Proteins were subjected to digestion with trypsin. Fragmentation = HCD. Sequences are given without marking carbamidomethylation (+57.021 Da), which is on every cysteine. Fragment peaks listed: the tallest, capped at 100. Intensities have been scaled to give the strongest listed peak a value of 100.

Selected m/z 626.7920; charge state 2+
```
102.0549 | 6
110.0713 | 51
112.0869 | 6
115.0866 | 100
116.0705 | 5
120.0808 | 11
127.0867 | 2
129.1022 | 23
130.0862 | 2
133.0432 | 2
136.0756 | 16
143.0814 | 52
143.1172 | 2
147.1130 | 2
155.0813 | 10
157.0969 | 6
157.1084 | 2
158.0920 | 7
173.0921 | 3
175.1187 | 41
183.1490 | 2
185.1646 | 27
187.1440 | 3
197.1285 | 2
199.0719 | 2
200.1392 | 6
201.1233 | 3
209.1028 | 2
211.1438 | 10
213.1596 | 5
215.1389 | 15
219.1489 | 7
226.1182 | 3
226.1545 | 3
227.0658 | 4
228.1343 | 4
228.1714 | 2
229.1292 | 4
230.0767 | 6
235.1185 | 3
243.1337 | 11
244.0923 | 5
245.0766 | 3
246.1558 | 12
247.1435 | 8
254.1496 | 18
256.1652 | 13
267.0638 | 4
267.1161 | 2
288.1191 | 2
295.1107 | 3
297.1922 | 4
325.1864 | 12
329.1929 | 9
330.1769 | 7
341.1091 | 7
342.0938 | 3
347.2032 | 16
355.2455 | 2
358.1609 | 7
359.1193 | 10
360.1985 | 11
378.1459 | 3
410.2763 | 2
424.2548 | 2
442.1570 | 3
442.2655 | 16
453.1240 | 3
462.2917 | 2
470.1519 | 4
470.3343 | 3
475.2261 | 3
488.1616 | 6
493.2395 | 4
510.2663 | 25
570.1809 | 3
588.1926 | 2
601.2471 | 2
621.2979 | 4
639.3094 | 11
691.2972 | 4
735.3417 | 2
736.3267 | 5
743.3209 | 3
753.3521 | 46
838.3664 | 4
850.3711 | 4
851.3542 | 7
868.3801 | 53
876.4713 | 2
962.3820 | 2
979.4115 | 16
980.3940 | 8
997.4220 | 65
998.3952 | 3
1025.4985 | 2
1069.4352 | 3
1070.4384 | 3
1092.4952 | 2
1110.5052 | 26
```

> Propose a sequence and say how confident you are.
[Carbamyl]-VIEDNEYTAR (prob. 0.99)

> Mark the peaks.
[(115.0866, "a1"), (997.4220, "y8"), (868.3801, "y7"), (143.0814, "b1"), (753.3521, "y6"), (175.1187, "y1"), (1110.5052, "y9"), (510.2663, "y4"), (136.0756, "imm. Y"), (979.4115, "y8-H2O"), (347.2032, "y3"), (215.1389, "int IE-CO"), (256.1652, "b2"), (246.1558, "y2"), (243.1337, "int IE"), (639.3094, "y5"), (155.0813, "int TA-H2O"), (359.1193, "int EDN"), (329.1929, "y3-H2O"), (980.3940, "y8-NH3"), (358.1609, "int IED"), (851.3542, "y7-NH3"), (158.0920, "y1-NH3"), (330.1769, "y3-NH3"), (341.1091, "int EDN-H2O"), (112.0869, "imm. R-NH3"), (488.1616, "int EDNE"), (102.0549, "imm. E"), (230.0767, "int DN"), (244.0923, "int NE"), (736.3267, "y6-NH3"), (850.3711, "y7-H2O"), (621.2979, "y5-H2O"), (227.0658, "int ED-H2O"), (229.1292, "y2-NH3"), (493.2395, "y4-NH3"), (743.3209, "b6"), (173.0921, "int TA"), (245.0766, "int ED"), (228.1714, "a2"), (1092.4952, "y9-H2O"), (157.1084, "y1-H2O"), (735.3417, "y6-H2O")]

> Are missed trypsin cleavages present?
No.

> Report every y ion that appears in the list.
y1, y2, y3, y4, y5, y6, y7, y8 and y9.

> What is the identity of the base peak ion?
mz=115.0866; ion=a1; description=the first residue (V), charge 1+, minus CO